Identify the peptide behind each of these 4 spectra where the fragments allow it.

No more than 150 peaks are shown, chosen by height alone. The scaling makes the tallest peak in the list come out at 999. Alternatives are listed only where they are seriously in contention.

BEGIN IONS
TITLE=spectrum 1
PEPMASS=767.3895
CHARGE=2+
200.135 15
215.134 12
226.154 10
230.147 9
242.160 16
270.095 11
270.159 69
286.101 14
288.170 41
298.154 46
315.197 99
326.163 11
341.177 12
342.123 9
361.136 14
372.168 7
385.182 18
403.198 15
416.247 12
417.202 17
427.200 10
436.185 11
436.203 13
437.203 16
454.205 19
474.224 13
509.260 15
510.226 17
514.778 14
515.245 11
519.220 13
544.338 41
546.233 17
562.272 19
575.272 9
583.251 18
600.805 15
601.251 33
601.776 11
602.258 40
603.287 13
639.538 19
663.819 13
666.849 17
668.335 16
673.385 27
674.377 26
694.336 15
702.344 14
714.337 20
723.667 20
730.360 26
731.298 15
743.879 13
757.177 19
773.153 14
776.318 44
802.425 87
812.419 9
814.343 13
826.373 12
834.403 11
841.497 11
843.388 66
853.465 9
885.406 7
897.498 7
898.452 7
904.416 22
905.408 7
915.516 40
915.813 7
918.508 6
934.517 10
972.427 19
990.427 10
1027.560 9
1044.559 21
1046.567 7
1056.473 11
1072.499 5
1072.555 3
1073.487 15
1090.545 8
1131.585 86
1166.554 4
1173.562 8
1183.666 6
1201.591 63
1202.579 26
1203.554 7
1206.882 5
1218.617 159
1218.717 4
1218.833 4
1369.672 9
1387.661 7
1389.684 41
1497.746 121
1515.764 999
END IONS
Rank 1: W(+15.99)LSSEIEETKPAK
Confidence: moderate
Peak annotations:
- 315.197: y3
- 544.338: y5
- 673.385: y6
- 802.425: y7
- 915.516: y8
- 1044.559: y9
- 1131.585: y10
- 1218.617: y11
- 403.198: b3
- 990.427: b8
- 1387.661: b12
- 694.336: b12++
- 897.498: y8-H2O
- 600.805: y11-H2O++
- 298.154: b2-H2O
- 385.182: b3-H2O
- 601.251: b5-H2O
- 714.337: b6-H2O
- 843.388: b7-H2O
- 972.427: b8-H2O
- 1073.487: b9-H2O
- 1201.591: b10-H2O
- 1202.579: b10-NH3
- 601.776: b10-NH3++
- 1369.672: b12-H2O
- 288.170: a2

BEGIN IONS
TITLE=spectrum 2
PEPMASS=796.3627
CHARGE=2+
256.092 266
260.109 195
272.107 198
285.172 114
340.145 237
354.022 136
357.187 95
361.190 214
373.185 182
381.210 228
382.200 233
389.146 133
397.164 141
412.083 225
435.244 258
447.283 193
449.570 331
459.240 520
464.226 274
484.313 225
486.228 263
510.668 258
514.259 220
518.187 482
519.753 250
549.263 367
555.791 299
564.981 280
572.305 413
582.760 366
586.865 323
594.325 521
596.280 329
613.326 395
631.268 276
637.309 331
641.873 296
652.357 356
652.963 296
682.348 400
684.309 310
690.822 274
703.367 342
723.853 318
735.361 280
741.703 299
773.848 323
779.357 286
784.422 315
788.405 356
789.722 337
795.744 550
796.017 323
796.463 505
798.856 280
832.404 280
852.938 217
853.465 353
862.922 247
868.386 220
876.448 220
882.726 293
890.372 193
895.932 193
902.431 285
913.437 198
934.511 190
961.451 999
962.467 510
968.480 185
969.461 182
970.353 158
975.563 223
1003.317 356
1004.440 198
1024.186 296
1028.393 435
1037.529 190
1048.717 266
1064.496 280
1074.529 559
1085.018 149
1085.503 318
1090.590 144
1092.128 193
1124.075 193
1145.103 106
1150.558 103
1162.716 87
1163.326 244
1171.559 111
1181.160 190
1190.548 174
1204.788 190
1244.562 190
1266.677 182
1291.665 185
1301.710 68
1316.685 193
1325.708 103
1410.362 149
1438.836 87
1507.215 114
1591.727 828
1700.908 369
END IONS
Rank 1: EYQD(-18.01)IEEMIFHR
Confidence: very weak
Other possibilities: E(-18.01)YQDIEEMIFHR [very weak]
Positional isomers that this scan does not fully resolve.
Peak annotations under the best match:
- 459.240: y3
- 703.367: y5
- 832.404: y6
- 961.451: y7
- 1074.529: y8
- 1171.559: y9
- 518.187: b4
- 631.268: b5

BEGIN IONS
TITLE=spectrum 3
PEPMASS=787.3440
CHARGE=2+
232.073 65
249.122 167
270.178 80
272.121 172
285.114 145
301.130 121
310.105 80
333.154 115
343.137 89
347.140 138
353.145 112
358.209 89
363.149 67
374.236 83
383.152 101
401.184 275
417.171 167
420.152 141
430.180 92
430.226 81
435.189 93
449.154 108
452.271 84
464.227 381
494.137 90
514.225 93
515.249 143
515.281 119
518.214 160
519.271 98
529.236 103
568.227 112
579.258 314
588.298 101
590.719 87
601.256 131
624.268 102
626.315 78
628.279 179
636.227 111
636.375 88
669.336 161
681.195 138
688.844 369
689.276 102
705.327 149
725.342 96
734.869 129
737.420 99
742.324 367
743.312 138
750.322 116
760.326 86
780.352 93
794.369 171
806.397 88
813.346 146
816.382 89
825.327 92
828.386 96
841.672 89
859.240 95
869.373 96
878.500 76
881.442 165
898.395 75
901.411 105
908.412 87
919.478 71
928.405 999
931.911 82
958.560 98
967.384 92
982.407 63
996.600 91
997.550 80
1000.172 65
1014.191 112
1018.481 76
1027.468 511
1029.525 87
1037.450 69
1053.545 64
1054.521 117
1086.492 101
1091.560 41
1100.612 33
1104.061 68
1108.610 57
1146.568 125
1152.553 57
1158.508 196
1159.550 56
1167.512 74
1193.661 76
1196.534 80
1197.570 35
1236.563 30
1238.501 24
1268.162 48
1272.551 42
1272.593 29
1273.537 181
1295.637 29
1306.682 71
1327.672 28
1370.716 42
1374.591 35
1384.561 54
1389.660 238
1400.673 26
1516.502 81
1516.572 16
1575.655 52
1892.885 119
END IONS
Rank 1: AETNMVWYDWMK
Confidence: very strong
Cleavages seen: 7 of 11
Protein's organism: Mus musculus
Peak annotations:
- 464.227: y3
- 579.258: y4
- 742.324: y5
- 928.405: y6
- 1027.468: y7
- 1158.508: y8
- 1272.551: y9
- 743.312: y11-NH3++
- 628.279: b6-H2O
- 347.140: internal TNM

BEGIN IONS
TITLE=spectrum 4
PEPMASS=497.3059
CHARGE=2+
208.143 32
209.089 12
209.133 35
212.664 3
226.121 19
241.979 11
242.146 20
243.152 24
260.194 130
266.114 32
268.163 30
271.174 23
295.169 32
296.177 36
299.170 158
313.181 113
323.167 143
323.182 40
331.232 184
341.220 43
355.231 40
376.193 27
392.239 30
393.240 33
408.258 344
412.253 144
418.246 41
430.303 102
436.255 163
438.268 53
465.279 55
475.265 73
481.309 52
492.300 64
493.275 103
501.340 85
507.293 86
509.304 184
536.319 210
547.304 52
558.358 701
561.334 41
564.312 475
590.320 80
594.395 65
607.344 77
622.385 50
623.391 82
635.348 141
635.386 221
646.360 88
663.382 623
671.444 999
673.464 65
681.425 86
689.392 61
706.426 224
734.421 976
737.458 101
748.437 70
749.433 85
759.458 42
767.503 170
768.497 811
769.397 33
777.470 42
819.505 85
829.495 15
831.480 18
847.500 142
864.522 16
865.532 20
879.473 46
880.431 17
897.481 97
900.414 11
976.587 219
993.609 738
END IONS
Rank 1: D(-18.01)KPLGAVALK
Confidence: strong
Cleavages seen: 8 of 9
Protein's organism: Escherichia coli
Peak annotations:
- 260.194: y2
- 331.232: y3
- 430.303: y4
- 501.340: y5
- 558.358: y6
- 671.444: y7
- 768.497: y8
- 226.121: b2
- 323.167: b3
- 436.255: b4
- 493.275: b5
- 564.312: b6
- 663.382: b7
- 734.421: b8
- 847.500: b9
- 271.174: y6-NH3++
- 209.089: b2-NH3
- 418.246: b4-H2O
- 475.265: b5-H2O
- 646.360: b7-NH3
- 829.495: b9-H2O
- 408.258: a4
- 465.279: a5
- 536.319: a6
- 635.386: a7
- 706.426: a8
- 819.505: a9
- 993.609: prec
- 268.163: internal PLG
- 299.170: internal GAVA
- 341.220: internal LGAV
- 355.231: internal AVAL
- 438.268: internal PLGAV
- 509.304: internal PLGAVA

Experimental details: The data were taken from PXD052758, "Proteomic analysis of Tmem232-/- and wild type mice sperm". The sample is from Mus musculus. Proteolytic enzyme: trypsin. The data come from timsTOF Pro. Note that fragments of known charge are reported as if singly charged.